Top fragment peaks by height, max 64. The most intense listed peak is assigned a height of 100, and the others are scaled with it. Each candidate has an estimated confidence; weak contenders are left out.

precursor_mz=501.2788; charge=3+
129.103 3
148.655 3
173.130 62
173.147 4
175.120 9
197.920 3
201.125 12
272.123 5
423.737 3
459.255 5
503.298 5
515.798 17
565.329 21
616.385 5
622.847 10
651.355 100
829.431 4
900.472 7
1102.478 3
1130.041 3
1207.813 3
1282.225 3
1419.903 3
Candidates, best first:
1) SLGDVIAAAFRPER - confident, 99%
Modifications: none; Formula: C66H108N20O20; Calculated monoisotopic mass: 1500.8049 Da; Mass error: +6.4 ppm; Intensity explained: 85%; Backbone bonds with an ion: 7 of 13; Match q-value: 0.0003; Protein: Peptidase M16 (C3Y92_12385, A0A4P6HLB9); Protein positions: 412-425; Precursor neutral mass: 1500.815 Da; Residues the ladder does not order: S1-L2, A8-E13
Fragment assignments:
175.120: y1+
423.737: y7++
459.255: y8++
515.798: y9++
565.329: y10++
622.847: y11++
651.355: y12++
201.125: b2+
829.431: y7-NH3+
900.472: y8-NH3+
173.130: a2+

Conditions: Cleavage enzyme: trypsin. Data were collected with HCD fragmentation on Orbitrap Exploris 480.